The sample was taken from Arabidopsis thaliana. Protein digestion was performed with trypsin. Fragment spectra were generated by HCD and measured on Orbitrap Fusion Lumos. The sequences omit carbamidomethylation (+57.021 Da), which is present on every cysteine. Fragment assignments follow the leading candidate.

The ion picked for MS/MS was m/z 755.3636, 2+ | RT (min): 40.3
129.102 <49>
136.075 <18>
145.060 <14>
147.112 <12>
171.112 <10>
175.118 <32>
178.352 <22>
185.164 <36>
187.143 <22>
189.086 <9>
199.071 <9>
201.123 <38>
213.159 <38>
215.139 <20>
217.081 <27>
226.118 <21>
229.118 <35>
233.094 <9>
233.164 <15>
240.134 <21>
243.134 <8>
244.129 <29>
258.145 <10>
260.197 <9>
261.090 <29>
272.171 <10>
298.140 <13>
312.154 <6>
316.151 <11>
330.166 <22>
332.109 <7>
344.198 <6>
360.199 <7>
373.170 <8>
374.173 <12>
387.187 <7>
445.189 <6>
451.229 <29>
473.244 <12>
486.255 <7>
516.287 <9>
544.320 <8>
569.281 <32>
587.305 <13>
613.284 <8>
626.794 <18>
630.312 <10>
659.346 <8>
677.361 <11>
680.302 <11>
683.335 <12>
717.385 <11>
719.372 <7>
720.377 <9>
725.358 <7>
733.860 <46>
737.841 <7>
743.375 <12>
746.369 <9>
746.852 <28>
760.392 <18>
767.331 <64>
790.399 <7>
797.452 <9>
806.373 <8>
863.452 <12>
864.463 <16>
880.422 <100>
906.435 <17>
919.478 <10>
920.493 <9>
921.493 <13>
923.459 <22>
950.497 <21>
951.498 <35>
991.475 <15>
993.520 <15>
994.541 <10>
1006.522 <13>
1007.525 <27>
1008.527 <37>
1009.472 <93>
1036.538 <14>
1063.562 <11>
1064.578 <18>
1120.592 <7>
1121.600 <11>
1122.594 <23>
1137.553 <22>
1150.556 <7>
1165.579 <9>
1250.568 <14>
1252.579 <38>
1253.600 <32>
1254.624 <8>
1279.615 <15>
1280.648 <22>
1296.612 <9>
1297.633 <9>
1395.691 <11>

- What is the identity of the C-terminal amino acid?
  Arginine, written R.

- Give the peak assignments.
  - y1, 175.118
- y3, 451.229
- y5, 680.302
- y6, 767.331
- y7, 880.422
- y8, 1009.472
- y9, 1137.553
- y9^2, 569.281
- y10, 1252.579
- y10^2, 626.794
- y11^2, 683.335
- b1, 145.060
- b2, 258.145
- b3, 373.170
- b5, 630.312
- b2-H2O, 240.134
- b5-NH3, 613.284
- parent-H2O^2, 746.369
- parent-NH3^2, 746.852
- int(ELS-H2O), 312.154
- int(ELS), 330.166
- int(LDKE), 486.255

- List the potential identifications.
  {"(carb)-TLDKELSNDFER": "fairly high"}

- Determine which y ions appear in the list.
  y1, y3, y5, y6, y7, y8, y9, y10 and y11.

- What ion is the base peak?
  Assignment for m/z 880.422: y7, i.e. the last 7 residues (LSNDFER), charge 1+.